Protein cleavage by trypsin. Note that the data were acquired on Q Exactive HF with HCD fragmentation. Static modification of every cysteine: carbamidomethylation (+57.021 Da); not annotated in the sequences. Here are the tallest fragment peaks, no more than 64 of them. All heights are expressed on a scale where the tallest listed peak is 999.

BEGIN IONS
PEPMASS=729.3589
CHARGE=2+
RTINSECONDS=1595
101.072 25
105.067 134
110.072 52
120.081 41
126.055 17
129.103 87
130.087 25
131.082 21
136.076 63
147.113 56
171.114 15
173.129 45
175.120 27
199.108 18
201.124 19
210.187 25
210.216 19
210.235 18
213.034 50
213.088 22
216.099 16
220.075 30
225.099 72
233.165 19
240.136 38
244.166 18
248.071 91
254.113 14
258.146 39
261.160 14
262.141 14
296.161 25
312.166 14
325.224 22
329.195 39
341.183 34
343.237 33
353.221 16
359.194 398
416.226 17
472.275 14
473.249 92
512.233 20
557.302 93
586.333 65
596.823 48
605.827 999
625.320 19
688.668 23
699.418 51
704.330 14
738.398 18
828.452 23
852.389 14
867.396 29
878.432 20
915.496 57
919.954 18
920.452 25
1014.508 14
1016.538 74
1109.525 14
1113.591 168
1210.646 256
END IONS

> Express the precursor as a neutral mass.
1456.703 Da, from (m/z − 1.00728) × 2.

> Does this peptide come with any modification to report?
No, none.

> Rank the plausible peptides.
#1 SCPPTSELLGSPGR	0.99

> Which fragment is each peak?
  171.11 LG internal
  175.12 y1
  199.11 PT internal
  220.08 a2
  240.14 LGS-18 internal
  248.07 b2
  258.15 LGS internal
  296.16 PPT internal
  312.17 y3-17
  329.20 y3
  416.23 y4
  473.25 y5
  512.23 PPTSE internal
  557.30 y11(2+)
  586.33 y6
  596.82 y12-18(2+)
  605.83 y12(2+)
  625.32 PPTSEL internal
  699.42 y7
  828.45 y8
  915.50 y9
  1016.54 y10
  1113.59 y11
  1210.65 y12

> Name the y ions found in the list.
y1, y3, y4, y5, y6, y7, y8, y9, y10, y11 and y12.

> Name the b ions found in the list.
b2.

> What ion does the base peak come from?
m/z 605.827 is labelled y12(2+), which refers to the last 12 residues (PPTSELLGSPGR), charge 2+.

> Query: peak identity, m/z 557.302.
Identity of m/z 557.302: y11(2+) - the last 11 residues (PTSELLGSPGR), charge 2+.